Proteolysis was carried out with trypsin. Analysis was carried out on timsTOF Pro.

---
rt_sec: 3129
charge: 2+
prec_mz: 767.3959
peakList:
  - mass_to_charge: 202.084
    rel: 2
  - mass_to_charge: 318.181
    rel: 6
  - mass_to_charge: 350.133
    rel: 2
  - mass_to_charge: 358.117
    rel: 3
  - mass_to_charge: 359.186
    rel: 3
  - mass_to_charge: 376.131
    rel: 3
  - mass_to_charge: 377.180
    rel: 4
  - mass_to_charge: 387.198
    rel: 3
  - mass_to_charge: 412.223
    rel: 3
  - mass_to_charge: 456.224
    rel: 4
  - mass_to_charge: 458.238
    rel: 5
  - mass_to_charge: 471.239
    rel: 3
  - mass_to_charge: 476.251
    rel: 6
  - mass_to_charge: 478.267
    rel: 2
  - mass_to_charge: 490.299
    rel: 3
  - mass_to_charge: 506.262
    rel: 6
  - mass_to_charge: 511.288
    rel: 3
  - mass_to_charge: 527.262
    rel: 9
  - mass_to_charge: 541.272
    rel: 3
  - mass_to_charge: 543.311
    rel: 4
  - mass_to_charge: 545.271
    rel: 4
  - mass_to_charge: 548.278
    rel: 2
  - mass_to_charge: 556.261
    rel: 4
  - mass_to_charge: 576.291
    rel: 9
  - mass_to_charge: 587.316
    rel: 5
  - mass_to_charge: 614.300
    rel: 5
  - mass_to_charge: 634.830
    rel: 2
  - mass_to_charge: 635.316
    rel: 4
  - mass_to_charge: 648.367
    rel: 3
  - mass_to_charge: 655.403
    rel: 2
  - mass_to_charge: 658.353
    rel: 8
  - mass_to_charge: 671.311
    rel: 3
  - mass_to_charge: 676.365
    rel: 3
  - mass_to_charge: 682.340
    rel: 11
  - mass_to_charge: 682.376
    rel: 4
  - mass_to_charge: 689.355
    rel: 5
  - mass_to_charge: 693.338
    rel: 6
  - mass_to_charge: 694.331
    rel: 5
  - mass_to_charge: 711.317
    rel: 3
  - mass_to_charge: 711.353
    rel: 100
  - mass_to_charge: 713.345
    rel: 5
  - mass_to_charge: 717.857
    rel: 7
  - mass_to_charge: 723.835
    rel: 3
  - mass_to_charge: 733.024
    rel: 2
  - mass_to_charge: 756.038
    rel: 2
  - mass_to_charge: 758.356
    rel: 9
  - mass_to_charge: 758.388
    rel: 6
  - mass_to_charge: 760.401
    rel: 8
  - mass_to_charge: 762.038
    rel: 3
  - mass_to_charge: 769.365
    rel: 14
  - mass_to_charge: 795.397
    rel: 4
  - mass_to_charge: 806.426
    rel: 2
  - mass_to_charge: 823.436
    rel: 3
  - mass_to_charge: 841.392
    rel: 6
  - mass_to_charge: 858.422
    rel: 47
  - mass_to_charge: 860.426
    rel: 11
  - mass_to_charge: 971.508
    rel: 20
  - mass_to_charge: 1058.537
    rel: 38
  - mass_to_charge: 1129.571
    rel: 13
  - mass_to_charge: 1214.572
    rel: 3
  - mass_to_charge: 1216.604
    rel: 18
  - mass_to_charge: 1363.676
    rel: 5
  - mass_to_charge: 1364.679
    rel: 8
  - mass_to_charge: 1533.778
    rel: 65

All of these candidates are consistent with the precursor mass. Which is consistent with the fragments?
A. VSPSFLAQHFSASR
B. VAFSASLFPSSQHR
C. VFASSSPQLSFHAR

Which one? B, VAFSASLFPSSQHR. The b and y ions that match come to 1 for A, 15 for B and 5 for C.

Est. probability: 99%
Explained peaks: 527.262 (y4+), 614.300 (y5+), 711.353 (y6+), 858.422 (y7+), 971.508 (y8+), 1058.537 (y9+), 1129.571 (y10+), 1216.604 (y11+), 1363.676 (y12+), 682.340 (y12++), 717.857 (y13++), 318.181 (b3+), 476.251 (b5+), 676.365 (b7+), 823.436 (b8+), 693.338 (y6-H2O+), 694.331 (y6-NH3+), 841.392 (y7-NH3+), 387.198 (b4-H2O+), 458.238 (b5-H2O+), 545.271 (b6-H2O+), 658.353 (b7-H2O+), 648.367 (a7+), 758.388 (parent-H2O++), 1533.778 (parent+), 377.180 (internal-AFSA), 1364.679 (y12+ isotope)